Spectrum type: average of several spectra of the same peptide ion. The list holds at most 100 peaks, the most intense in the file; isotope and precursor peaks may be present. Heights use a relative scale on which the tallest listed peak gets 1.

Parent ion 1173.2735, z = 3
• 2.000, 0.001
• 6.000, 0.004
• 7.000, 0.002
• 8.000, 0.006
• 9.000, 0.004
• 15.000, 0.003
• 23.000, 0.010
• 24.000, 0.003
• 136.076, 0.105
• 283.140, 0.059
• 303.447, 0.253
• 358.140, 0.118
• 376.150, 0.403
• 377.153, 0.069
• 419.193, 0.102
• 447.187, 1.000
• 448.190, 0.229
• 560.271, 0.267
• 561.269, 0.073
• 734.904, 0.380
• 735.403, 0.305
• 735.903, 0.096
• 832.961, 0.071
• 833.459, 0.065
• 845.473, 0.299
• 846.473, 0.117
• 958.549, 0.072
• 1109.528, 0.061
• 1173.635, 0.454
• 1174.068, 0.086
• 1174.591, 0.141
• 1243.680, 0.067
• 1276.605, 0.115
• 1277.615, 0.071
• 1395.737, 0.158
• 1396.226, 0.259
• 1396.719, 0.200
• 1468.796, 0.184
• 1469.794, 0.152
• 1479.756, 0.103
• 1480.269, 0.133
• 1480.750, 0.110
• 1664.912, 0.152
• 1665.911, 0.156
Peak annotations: 447.187 b4, 376.150 b3, 734.904 y14++, 735.403 y14++ isotope, 845.473 y8, 560.271 b5, 1396.226 y29++ isotope, 448.190 b4 isotope, 1396.719 y29++ 2nd isotope, 1468.796 y14, 1395.737 y29++, 1665.911 y16 isotope, 1664.912 y16, 1469.794 y14 isotope, 358.140 b3-H2O, 846.473 y8 isotope, 1276.605 b13-H2O, 136.076 imm Y, 419.193 a4, 735.903 y14++ 2nd isotope, 561.269 b5 isotope, 958.549 y9, 1277.615 b13-H2O isotope, 832.961 y16++, 377.153 b3 isotope, 1243.680 y12, 833.459 y16++ isotope, 283.140 int PQG
Possible sequences:
1) Q(-17.03)TYALPAPPDLSGGAGTSSVPVPQGDILPVSNSTLK (90%)
Modified residues: cyclisation to pyroglutamate on Q1
Chemical formula: C156H249N39O53
Cleavages seen: 9 of 35
Residues the ladder does not order: Q1-Y3, P6-A7, P8-V20, P21-V22, P23-Q24, G25-I27, P29-K36

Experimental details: Source species: Escherichia coli. Fragmented using HCD.